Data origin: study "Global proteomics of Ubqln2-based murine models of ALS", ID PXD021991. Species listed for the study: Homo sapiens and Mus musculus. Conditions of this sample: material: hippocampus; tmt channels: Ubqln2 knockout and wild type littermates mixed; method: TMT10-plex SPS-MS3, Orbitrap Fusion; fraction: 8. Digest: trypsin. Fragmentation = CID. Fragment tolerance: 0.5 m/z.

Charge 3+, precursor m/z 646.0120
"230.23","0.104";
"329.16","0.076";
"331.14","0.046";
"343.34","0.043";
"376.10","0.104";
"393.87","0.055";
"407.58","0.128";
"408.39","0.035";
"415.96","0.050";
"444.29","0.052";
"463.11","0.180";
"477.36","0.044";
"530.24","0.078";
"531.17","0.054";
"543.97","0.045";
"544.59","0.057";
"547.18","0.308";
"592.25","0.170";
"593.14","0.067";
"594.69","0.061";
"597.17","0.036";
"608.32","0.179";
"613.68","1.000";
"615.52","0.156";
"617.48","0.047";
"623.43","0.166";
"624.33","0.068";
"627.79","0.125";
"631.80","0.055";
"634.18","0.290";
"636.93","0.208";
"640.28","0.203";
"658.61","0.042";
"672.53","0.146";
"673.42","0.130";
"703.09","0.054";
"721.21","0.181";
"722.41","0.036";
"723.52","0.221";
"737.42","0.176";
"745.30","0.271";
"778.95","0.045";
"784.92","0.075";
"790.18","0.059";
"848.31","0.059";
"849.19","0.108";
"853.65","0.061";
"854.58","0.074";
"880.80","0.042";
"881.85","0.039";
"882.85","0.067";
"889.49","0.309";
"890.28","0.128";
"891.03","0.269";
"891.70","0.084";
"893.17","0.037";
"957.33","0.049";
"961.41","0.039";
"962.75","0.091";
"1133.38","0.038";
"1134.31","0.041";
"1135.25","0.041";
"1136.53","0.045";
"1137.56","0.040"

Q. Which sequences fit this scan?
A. {"(tmt)-GLREEC(cam)LQEESK(tmt)": "99%"}

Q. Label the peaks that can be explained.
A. 376.10 y1, 407.58 b5^2, 463.11 y2, 592.25 y3, 593.14 y3+i, 608.32 b8^2, 672.53 b9^2, 721.21 y4, 737.42 b10^2, 849.19 y5, 957.33 b6-NH3

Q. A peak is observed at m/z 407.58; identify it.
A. m/z 407.58 represents b5^2, namely the first 5 residues (GLREE), charge 2+.

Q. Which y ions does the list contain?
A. y1, y2, y3, y4 and y5.